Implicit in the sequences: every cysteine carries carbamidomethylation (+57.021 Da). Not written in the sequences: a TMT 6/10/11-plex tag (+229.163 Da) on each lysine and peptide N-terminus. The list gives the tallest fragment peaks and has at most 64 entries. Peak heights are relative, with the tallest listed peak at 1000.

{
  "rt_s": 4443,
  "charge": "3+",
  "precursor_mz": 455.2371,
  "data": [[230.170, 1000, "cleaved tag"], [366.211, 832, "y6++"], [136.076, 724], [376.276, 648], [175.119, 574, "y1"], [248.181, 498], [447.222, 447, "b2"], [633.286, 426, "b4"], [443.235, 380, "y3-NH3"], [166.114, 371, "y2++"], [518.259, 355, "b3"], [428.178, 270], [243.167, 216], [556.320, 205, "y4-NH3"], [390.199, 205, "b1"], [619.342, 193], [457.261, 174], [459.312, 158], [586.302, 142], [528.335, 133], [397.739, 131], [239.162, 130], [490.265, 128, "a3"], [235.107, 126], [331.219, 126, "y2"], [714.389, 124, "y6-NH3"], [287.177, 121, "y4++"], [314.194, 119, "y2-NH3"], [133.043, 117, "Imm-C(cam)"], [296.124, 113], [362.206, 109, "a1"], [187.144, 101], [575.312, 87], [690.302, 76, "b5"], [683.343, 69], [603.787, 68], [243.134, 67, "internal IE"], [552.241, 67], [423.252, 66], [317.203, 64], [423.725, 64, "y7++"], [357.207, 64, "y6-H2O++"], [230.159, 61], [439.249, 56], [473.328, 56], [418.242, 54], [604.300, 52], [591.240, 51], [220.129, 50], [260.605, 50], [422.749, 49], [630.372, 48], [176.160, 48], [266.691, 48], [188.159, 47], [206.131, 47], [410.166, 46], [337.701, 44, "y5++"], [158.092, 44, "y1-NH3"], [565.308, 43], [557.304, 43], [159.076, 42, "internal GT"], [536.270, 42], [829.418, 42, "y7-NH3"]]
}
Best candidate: CGAN[Deamidated]GTIERR (99%)
Mods: deamidation on N4; Bonds covered: 8 of 9; From protein: Mucin-5AC (MUC5AC, P98088); Residues: 1305-1314; Taxon: Homo sapiens; Residues whose order the peaks leave open: I7-E8

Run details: Biological source: Homo sapiens. Conditions of this sample: material: lung tissue; clinical group: never-smoker lung adenocarcinoma without EGFR or ALK alteration; extract: tryptic peptides, high-pH reversed-phase fraction, global proteome; fraction: 13. Enzymatic digestion was performed using trypsin. Spectra from Q Exactive, fragmentation method HCD.